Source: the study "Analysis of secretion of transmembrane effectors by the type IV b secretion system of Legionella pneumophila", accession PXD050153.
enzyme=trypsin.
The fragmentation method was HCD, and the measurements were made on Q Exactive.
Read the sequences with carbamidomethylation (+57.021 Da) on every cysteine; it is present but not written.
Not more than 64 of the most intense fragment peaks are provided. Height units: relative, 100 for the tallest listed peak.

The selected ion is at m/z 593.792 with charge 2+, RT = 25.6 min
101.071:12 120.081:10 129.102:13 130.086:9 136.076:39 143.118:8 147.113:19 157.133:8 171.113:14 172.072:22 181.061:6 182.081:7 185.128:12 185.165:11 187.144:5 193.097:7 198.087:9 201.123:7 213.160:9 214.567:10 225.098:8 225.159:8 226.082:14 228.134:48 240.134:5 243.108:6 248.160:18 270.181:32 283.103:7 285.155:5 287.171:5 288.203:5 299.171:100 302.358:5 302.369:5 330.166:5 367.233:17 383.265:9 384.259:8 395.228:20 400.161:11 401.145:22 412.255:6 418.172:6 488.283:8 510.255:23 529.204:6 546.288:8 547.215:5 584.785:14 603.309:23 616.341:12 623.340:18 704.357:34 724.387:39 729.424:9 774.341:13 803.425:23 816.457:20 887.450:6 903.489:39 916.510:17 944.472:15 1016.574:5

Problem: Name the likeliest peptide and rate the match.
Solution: QNGYTIDFTK
Confidence: 0.99

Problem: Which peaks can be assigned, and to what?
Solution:
- a1, 101.071
- Imm-F, 120.081
- y1-H2O, 129.102
- y1-NH3, 130.086
- Imm-Y, 136.076
- y1, 147.113
- b2-H2O, 225.098
- b2-NH3, 226.082
- b2, 243.108
- y2, 248.160
- b3-NH3, 283.103
- internal TID, 330.166
- y3, 395.228
- y4, 510.255
- b5-NH3, 547.215
- precursor-H2O 2+, 584.785
- y5, 623.340
- y6, 724.387
- b7-H2O, 774.341
- y7, 887.450
- y8, 944.472

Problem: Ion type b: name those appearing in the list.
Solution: b2.

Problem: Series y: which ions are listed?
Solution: y1, y2, y3, y4, y5, y6, y7 and y8.

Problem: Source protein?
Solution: Outer-membrane lipoprotein LolB (lolB, A0A128STQ0), residues 159 to 168.